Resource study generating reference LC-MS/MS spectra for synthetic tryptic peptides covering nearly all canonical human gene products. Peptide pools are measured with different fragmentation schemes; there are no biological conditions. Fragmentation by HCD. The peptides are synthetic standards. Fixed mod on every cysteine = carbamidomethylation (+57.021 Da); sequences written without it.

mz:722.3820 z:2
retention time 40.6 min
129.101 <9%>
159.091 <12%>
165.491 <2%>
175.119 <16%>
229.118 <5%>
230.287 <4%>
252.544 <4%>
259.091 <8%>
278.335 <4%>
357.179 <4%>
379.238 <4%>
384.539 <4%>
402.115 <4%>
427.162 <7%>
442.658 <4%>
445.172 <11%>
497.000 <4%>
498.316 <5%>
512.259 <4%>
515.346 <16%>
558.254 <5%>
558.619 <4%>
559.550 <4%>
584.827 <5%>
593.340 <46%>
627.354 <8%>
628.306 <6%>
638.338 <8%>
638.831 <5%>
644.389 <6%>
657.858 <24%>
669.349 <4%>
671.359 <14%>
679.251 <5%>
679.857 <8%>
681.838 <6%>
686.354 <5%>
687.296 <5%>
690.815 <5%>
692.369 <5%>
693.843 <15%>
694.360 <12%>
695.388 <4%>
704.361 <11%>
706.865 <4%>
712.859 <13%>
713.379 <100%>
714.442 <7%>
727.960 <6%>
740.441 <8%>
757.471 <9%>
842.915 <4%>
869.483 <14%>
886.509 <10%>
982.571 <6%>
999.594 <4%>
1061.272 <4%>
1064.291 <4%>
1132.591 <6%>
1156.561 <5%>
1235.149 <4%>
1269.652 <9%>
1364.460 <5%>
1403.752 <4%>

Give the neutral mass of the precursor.
The m/z less the proton mass (1.00728), all multiplied by 2, is 1442.749 Da.

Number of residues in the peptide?
The peptide has 11 residues.

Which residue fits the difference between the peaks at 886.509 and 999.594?
The step is 113.085; leucine or isoleucine (L/I) has residue mass 113.084 and matches it.

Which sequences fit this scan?
EEWIEIEARIR (confident, 99%)

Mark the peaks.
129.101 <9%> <?>
159.091 <12%> <immonium W>
165.491 <2%> <?>
175.119 <16%> <y1>
229.118 <5%> <?>
230.287 <4%> <?>
252.544 <4%> <?>
259.091 <8%> <b2>
278.335 <4%> <?>
357.179 <4%> <?>
379.238 <4%> <y6²⁺>
384.539 <4%> <?>
402.115 <4%> <?>
427.162 <7%> <b3-H2O>
442.658 <4%> <?>
445.172 <11%> <b3>
497.000 <4%> <?>
498.316 <5%> <y4-NH3>
512.259 <4%> <?>
515.346 <16%> <y4>
558.254 <5%> <b4>
558.619 <4%> <?>
559.550 <4%> <?>
584.827 <5%> <y9-NH3²⁺>
593.340 <46%> <y9²⁺>
627.354 <8%> <y5-NH3>
628.306 <6%> <?>
638.338 <8%> <?>
638.831 <5%> <?>
644.389 <6%> <y5>
657.858 <24%> <y10²⁺>
669.349 <4%> <?>
671.359 <14%> <?>
679.251 <5%> <?>
679.857 <8%> <?>
681.838 <6%> <?>
686.354 <5%> <?>
687.296 <5%> <b5>
690.815 <5%> <?>
692.369 <5%> <?>
693.843 <15%> <?>
694.360 <12%> <?>
695.388 <4%> <?>
704.361 <11%> <?>
706.865 <4%> <?>
712.859 <13%> <?>
713.379 <100%> <precursor-H2O²⁺>
714.442 <7%> <?>
727.960 <6%> <?>
740.441 <8%> <y6-NH3>
757.471 <9%> <y6>
842.915 <4%> <?>
869.483 <14%> <y7-NH3>
886.509 <10%> <y7>
982.571 <6%> <y8-NH3>
999.594 <4%> <y8>
1061.272 <4%> <?>
1064.291 <4%> <?>
1132.591 <6%> <?>
1156.561 <5%> <b9>
1235.149 <4%> <?>
1269.652 <9%> <b10>
1364.460 <5%> <?>
1403.752 <4%> <?>

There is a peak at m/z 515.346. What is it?
m/z 515.346 corresponds to y4, i.e. the last 4 residues (ARIR), charge 1+.

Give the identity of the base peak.
m/z 713.379 is labelled precursor-H2O²⁺, which refers to the whole peptide after loss of water.